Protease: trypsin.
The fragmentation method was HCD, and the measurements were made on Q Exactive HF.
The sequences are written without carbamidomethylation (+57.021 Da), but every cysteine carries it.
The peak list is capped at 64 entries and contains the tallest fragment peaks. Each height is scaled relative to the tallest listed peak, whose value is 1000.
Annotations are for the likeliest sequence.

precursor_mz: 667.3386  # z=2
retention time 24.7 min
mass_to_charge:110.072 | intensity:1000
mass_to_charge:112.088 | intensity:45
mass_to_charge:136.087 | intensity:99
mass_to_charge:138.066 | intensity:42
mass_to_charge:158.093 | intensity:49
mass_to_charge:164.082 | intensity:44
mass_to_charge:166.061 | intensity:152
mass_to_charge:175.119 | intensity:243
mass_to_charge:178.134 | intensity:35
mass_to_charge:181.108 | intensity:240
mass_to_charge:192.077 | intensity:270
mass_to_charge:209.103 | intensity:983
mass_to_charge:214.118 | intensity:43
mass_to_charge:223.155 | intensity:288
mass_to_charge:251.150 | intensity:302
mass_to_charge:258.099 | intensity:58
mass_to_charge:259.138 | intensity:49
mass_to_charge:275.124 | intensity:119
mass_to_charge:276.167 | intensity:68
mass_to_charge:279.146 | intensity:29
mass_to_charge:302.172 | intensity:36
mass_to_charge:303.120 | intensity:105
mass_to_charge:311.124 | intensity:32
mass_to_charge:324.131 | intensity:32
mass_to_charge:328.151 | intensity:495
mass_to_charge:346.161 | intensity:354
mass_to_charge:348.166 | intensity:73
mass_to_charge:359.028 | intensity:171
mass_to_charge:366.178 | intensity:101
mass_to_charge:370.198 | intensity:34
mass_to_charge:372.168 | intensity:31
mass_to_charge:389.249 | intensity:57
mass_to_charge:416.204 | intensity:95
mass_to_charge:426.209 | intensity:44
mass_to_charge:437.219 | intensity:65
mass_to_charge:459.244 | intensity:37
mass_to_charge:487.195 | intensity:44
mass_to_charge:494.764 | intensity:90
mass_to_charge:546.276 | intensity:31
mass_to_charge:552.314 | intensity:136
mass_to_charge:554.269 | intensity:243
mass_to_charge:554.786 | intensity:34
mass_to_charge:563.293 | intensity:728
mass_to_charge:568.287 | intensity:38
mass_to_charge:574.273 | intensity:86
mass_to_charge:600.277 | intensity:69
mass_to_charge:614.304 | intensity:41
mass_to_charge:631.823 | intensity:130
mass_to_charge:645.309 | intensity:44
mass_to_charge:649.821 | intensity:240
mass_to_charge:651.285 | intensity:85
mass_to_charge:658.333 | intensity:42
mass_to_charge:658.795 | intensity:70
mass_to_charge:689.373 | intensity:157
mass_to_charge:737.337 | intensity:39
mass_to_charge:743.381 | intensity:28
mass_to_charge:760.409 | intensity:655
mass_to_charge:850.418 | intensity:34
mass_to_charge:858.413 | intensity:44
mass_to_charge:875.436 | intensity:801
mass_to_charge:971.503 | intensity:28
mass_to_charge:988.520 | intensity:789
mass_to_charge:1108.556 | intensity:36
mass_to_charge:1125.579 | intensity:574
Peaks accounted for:
m/z 110.072: imm H
m/z 209.103: b2
m/z 875.436: y7
m/z 988.520: y8
m/z 563.293: y9++
m/z 760.409: y6
m/z 1125.579: y9
m/z 328.151: b3-H2O
m/z 346.161: b3
m/z 251.150: int HL
m/z 223.155: int HL-CO
m/z 175.119: y1
m/z 181.108: a2
m/z 689.373: y5
m/z 552.314: y4
m/z 631.823: y10++
m/z 275.124: int HH
m/z 366.178: int HLD
m/z 494.764: y8++
m/z 574.273: b5
m/z 276.167: y2
m/z 389.249: y3
m/z 158.093: y1-NH3
m/z 259.138: y2-NH3
m/z 112.088: imm R-NH3
m/z 645.309: b6
m/z 487.195: int DAHY
m/z 858.413: y7-NH3
m/z 658.333: precursor-H2O++
m/z 459.244: b4
m/z 1108.556: y9-NH3
m/z 324.131: int DAH
m/z 546.276: a5
m/z 372.168: int AHY
m/z 743.381: y6-NH3
Ranked matches: {"AHHLDAHYITR": "very high, 99%"}
Mods: none
Formula: C59H88N20O16
Precursor error: -4.5 ppm
Backbone bonds with an ion: 10 of 10
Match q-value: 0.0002